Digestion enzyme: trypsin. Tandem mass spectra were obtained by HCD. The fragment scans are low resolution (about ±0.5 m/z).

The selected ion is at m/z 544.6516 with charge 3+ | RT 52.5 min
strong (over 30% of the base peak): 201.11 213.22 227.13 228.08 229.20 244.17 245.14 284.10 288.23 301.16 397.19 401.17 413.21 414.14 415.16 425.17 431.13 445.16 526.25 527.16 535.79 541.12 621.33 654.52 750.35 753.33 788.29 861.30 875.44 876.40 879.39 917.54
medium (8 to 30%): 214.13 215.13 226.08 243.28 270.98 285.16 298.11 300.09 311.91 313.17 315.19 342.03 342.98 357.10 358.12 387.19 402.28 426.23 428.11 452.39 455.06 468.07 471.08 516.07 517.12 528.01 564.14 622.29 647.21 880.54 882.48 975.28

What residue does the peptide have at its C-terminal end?
R, that is, arginine.

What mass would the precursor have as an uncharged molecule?
Taking the proton mass 1.00728 off the m/z and then multiplying by 3 gives 1630.933 Da.

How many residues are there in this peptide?
Residue count: 14.

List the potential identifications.
KAILDLVEEGYLIR
How sure: almost certain

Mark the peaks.
288.23 [y2] | 401.17 [y3] | 564.14 [y4] | 621.33 [y5] | 750.35 [y6] | 879.39 [y7] | 313.17 [b3] | 541.12 [b5] | 654.52 [b6] | 753.33 [b7] | 882.48 [b8] | 270.98 [b5^2 or y2-NH3] | 622.29 [y5 M+1] | 880.54 [y7 M+1]

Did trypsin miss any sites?
1 skipped, after K1.